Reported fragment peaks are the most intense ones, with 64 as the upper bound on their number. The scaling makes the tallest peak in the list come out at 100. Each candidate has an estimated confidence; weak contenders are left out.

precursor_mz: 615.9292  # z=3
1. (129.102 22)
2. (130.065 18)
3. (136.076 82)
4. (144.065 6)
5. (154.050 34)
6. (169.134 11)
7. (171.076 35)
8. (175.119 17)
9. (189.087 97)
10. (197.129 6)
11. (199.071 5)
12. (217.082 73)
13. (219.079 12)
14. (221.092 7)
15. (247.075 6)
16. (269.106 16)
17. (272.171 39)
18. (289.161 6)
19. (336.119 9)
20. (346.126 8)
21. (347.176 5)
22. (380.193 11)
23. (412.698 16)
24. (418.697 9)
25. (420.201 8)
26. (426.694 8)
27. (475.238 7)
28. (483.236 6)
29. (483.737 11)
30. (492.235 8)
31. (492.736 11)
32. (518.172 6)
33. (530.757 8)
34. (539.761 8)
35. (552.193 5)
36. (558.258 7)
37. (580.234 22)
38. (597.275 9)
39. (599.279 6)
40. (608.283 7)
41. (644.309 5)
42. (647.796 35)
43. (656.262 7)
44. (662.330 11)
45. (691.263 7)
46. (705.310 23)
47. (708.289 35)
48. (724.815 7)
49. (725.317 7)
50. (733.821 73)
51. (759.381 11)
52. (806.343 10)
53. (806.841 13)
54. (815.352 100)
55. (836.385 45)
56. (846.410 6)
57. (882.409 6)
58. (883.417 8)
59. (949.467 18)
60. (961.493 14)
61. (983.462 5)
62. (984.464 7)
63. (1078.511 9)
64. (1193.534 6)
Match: SEYGDTDEIKQC[+57.0215]MNR
Probability: 99%
Mods: carbamidomethylation on C12; Precursor mass error: -0.6 ppm; Protein: methylmalonyl-CoA mutase (NEMVEDRAFT_v1g238314, A7RHJ6); Protein's organism: Nematostella vectensis; Order not fixed by the main ion series: S1-E2
Interpreted peaks:
1. (129.102 22) n/a
2. (130.065 18) n/a
3. (136.076 82) Imm-Y
4. (144.065 6) n/a
5. (154.050 34) n/a
6. (169.134 11) n/a
7. (171.076 35) n/a
8. (175.119 17) y_1
9. (189.087 97) a_2
10. (197.129 6) n/a
11. (199.071 5) b_2-18
12. (217.082 73) b_2
13. (219.079 12) n/a
14. (221.092 7) int(YG)
15. (247.075 6) n/a
16. (269.106 16) n/a
17. (272.171 39) n/a
18. (289.161 6) y_2
19. (336.119 9) int(YGD)
20. (346.126 8) int(TDE)
21. (347.176 5) n/a
22. (380.193 11) n/a
23. (412.698 16) n/a
24. (418.697 9) y_6^2
25. (420.201 8) y_3
26. (426.694 8) n/a
27. (475.238 7) y_7^2
28. (483.236 6) n/a
29. (483.737 11) n/a
30. (492.235 8) n/a
31. (492.736 11) n/a
32. (518.172 6) n/a
33. (530.757 8) y_8-18^2
34. (539.761 8) y_8^2
35. (552.193 5) b_5
36. (558.258 7) n/a
37. (580.234 22) y_4
38. (597.275 9) y_9^2
39. (599.279 6) n/a
40. (608.283 7) n/a
41. (644.309 5) n/a
42. (647.796 35) y_10^2
43. (656.262 7) n/a
44. (662.330 11) n/a
45. (691.263 7) y_5-17
46. (705.310 23) y_11^2
47. (708.289 35) y_5
48. (724.815 7) y_12-18^2
49. (725.317 7) y_12-18^2 isotope
50. (733.821 73) y_12^2
51. (759.381 11) n/a
52. (806.343 10) y_13-18^2
53. (806.841 13) y_13-17^2
54. (815.352 100) y_13^2
55. (836.385 45) y_6
56. (846.410 6) n/a
57. (882.409 6) n/a
58. (883.417 8) n/a
59. (949.467 18) y_7
60. (961.493 14) n/a
61. (983.462 5) n/a
62. (984.464 7) n/a
63. (1078.511 9) y_8
64. (1193.534 6) y_9

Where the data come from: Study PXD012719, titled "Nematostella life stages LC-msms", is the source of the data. Derived from Nematostella vectensis. The enzyme used for digestion was trypsin. Instrument: Q Exactive (fragmentation by HCD).